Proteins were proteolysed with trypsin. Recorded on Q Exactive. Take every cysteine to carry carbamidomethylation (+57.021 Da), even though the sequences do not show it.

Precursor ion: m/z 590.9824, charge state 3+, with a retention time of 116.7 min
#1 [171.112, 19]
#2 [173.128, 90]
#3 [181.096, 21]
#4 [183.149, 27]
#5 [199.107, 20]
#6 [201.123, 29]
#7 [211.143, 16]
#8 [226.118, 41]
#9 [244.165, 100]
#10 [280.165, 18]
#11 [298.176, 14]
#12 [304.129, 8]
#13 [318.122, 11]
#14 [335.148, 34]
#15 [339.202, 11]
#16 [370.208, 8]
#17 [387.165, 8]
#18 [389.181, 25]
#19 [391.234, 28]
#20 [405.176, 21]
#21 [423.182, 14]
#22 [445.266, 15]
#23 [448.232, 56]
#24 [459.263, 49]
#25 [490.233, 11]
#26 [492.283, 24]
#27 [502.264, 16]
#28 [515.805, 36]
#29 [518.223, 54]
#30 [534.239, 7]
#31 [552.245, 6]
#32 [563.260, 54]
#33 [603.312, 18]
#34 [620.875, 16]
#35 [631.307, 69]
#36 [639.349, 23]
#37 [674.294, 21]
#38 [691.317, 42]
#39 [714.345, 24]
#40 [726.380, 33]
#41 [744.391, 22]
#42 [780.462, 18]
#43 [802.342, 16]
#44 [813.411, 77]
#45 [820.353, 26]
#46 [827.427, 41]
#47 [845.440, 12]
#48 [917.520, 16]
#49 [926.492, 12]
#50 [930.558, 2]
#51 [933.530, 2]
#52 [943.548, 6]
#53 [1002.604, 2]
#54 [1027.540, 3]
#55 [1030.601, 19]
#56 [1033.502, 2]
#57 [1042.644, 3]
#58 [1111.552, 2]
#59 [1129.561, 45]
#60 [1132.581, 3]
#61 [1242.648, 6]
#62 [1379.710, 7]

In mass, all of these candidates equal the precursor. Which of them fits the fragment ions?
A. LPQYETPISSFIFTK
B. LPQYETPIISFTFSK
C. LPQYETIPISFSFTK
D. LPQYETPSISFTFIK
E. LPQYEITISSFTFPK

Option E: LPQYEITISSFTFPK. For the b and y ions, the match counts are 4 for A, 4 for B, 6 for C, 4 for D and 15 for E.

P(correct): 0.99
Assignments:
183.149: a2+
211.143: b2+
244.165: y2+
339.202: b3+
389.181: int(PQY)
391.234: y3+
492.283: y4+
502.264: b4+
518.223: int(PQYE)
603.312: a5+
631.307: b5+
639.349: y5+
726.380: y6+
744.391: b6+
813.411: y7+
827.427: b7-H2O+
845.440: b7+
926.492: y8+
1027.540: y9+
1132.581: b10+